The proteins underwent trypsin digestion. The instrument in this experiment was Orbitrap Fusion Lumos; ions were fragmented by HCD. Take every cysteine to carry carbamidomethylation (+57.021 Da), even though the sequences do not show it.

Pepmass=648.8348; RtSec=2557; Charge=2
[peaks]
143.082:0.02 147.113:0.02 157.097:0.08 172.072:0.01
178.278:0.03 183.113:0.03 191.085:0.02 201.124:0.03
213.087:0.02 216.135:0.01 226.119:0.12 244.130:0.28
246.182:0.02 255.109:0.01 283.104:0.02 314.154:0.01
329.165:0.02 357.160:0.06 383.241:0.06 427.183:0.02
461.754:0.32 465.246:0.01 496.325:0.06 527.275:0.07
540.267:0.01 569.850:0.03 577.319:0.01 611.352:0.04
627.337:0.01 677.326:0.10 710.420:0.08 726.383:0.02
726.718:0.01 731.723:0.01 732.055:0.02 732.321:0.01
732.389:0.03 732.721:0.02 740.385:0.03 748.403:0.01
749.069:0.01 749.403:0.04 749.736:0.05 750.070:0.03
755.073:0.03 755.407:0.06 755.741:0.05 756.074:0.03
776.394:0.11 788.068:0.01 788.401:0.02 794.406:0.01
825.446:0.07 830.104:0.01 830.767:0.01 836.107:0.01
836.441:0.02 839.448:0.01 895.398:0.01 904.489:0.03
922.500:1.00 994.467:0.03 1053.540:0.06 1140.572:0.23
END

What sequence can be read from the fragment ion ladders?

With m/z 648.8348 and charge 2+, the precursor has a neutral mass of 1295.655 Da.

In the y series, reading runs from the C-terminus and begins at water plus a proton (19.018):
y1 147.113: +128.095 = K
y2 246.182: +99.069 = V
y3 383.241: +137.059 = H
y4 496.325: +113.084 = L/I
y5 611.352: +115.027 = D
y6 710.420: +99.068 = V
y7 825.446: +115.026 = D
y8 922.500: +97.054 = P
y9 1053.540: +131.040 = M
y10 1140.572: +87.032 = S
Spacing between the final y ion and MH+: 156.09 = a gap, perhaps R, or G + V

b ladder (N-terminus first), start = proton (1.007):
b 157.097: +156.090 = a gap, perhaps R, or G + V
b 244.130: +87.033 = S

The steps fix <156.090>SMPDVDLHVK, where a mass stands for residues that they leave open. Leu and Ile weigh the same, so both are written L.

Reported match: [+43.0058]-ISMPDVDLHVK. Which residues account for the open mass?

Gap 156.090 -> [+43.0058]-I (156.090)
The whole peptide comes to 1295.654 Da, against 1295.655 measured.

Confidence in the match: probable, 85%
Labelled peaks:
ion	m/z
y1	147.113
b1	157.097
internal PD	213.087
a2	216.135
b2-H2O	226.119
b2	244.130
y2	246.182
b3-H2O	357.160
y3	383.241
internal PDVD	427.183
y8++	461.754
internal VDLH	465.246
y4	496.325
y9++	527.275
internal PDVDL	540.267
y5	611.352
internal PDVDLH	677.326
y6	710.420
y7	825.446
y8-H2O	904.489
y8	922.500
y9	1053.540
y10	1140.572